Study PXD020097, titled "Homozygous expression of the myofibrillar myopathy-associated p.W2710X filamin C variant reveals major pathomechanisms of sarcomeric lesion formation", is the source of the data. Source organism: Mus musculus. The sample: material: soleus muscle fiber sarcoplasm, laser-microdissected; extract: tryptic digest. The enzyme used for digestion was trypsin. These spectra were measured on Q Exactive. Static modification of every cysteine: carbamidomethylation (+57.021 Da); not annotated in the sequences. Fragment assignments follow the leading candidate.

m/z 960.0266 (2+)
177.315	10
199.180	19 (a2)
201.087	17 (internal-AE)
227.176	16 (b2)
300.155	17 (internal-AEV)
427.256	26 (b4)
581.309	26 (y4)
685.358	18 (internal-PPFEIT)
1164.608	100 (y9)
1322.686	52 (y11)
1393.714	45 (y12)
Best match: LLAEVAGTPPFEITWFK - high
Mods: none | Formula: C94H139N19O24 | Calculated monoisotopic mass: 1918.0240 Da | Mass error: +7.6 ppm | Explained intensity: 97% | Cleavages seen: 6 of 16 | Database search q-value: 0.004 | From protein: Titin (Ttn, A2ASS6) | Position in protein: 5300-5316 | Taxon: Mus musculus | Neutral mass: 1918.039 Da | Order not shown by the fragments: A3-E4, G7-T8, P9-I13, T14-K17